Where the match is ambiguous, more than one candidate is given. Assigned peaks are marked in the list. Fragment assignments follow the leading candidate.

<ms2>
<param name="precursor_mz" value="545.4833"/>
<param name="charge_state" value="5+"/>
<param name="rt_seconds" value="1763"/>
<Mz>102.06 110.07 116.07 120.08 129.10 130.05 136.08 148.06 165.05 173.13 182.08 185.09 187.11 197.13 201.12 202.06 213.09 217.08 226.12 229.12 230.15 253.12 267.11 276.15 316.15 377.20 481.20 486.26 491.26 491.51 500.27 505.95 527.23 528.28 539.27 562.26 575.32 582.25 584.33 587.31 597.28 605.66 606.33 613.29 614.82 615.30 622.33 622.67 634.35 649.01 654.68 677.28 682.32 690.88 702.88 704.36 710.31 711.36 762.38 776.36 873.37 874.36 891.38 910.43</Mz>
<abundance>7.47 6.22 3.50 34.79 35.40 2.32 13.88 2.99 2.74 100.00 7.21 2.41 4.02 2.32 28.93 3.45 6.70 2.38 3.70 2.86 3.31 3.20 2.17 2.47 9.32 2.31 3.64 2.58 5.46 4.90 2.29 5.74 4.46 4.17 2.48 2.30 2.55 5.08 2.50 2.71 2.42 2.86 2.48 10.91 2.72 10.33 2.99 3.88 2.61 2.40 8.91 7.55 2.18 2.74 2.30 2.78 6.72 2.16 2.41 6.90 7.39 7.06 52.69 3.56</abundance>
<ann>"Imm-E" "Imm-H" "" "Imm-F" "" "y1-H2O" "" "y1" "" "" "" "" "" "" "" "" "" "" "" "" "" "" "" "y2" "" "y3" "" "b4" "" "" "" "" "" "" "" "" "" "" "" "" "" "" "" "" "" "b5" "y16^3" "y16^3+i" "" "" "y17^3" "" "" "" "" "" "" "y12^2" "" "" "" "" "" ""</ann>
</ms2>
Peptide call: KVEEEFPDLSKHNNHMAKVLTKE
Conf.: 90%
Mods: none
Molecular formula: C119H191N33O38S
Intensity explained: 18%
Source protein: creatine kinase (C7ASM1)
Location: 15-37
Measured neutral mass: 2722.380 Da

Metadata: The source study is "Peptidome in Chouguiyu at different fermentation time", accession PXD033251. Sample organism: Siniperca chuatsi. Sample details: material: fermented fish (Chouguiyu); treatment: spontaneous fermentation; time: 8 days fermentation; extract: peptide extract (0.01 M HCl, ethanol deproteinised). Sample preparation did not include digestion with a protease. Fragmentation was carried out by HCD, with Q Exactive HF as the instrument.